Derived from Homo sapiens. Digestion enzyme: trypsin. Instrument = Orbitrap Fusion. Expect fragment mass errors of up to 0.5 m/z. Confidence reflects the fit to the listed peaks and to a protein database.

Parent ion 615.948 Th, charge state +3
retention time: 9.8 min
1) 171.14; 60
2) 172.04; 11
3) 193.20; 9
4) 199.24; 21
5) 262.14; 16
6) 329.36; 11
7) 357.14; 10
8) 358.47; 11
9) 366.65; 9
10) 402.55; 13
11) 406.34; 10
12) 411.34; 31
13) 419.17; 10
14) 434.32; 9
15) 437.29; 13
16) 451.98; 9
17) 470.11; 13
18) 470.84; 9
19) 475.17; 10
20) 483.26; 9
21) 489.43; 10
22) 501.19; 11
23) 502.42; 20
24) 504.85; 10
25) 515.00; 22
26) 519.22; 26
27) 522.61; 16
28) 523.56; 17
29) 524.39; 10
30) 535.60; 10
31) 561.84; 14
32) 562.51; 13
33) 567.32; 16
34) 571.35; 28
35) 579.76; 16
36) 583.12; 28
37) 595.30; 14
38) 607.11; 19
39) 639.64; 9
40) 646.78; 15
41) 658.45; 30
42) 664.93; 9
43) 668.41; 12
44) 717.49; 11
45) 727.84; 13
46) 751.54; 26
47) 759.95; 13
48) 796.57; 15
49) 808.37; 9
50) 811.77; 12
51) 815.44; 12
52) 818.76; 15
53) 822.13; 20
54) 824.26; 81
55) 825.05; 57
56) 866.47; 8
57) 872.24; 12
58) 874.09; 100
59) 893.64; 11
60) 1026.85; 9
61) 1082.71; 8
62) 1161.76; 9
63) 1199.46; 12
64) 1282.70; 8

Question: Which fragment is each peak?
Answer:
- 171.14: a2
- 199.24: b2
- 262.14: y2
- 411.34: y7^2+
- 501.19: y4-18
- 519.22: y4
- 583.12: y15^3+
- 658.45: y11^2+
- 668.41: b6
- 824.26: y14^2+
- 874.09: y15^2+
- 1199.46: b11

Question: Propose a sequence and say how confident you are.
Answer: VVGC[Carbamidomethyl]DHELDSSKQEDK
Certainty: confident

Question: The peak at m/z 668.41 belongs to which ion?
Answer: m/z 668.41 is labelled b6, which refers to the first 6 residues (VVGCDH), charge 1+.

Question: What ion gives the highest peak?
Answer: The ion y15^2+ gives the peak at m/z 874.09; it corresponds to the last 15 residues (VGCDHELDSSKQEDK), charge 2+.